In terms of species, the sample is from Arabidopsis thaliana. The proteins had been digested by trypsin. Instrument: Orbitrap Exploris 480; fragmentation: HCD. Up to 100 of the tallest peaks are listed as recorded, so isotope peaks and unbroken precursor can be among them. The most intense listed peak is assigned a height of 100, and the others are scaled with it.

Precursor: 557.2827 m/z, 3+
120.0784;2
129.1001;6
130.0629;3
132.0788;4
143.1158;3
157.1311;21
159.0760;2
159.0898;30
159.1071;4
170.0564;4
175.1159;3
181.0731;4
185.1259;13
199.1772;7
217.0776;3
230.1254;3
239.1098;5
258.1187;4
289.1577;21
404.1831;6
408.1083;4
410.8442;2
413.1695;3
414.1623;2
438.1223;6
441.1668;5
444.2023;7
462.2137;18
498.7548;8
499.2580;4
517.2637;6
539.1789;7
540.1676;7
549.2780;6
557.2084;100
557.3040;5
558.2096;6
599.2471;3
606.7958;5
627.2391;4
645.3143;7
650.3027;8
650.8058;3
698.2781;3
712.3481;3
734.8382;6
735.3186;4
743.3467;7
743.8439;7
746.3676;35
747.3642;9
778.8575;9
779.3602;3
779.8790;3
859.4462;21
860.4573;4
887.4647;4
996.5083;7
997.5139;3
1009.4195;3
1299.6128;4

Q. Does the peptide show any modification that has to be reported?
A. Modifications to report: none.

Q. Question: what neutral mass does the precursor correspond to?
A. Neutral mass = 3 × (m/z − 1.00728) = 1668.826 Da.

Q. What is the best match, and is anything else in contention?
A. IAWSDTHITQIDGGR
Confidence: 99%

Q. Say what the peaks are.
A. 157.1311 is a2 | 159.0898 is Imm-W | 175.1159 is y1 | 185.1259 is b2 | 217.0776 is internal DT | 230.1254 is internal AW-CO | 239.1098 is internal TH | 258.1187 is internal AW | 289.1577 is y3 | 404.1831 is y4 | 441.1668 is internal SDTH | 498.7548 is y9²⁺ | 499.2580 is y9²⁺ M+1 | 517.2637 is y5 | 549.2780 is y10²⁺ | 606.7958 is y11²⁺ | 645.3143 is y6 | 650.3027 is y12²⁺ | 650.8058 is y12²⁺ M+1 | 734.8382 is y13-NH3²⁺ | 743.3467 is y13²⁺ | 743.8439 is y13²⁺ M+1 | 746.3676 is y7 | 747.3642 is y7 M+1 | 778.8575 is y14²⁺ | 779.3602 is y14²⁺ M+1 | 859.4462 is y8 | 860.4573 is y8 M+1 | 996.5083 is y9 | 997.5139 is y9 M+1 | 1299.6128 is y12

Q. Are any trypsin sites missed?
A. Zero missed sites.

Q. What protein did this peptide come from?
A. Probable xyloglucan endotransglucosylase/hydrolase protein 7 (XTH7, Q8LER3), residues 40 to 54; the same sequence is also encoded elsewhere (other genes: 2).

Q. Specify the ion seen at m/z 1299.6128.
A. m/z: 1299.6128 | Ion: y12 | Description: the last 12 residues (SDTHITQIDGGR), charge 1+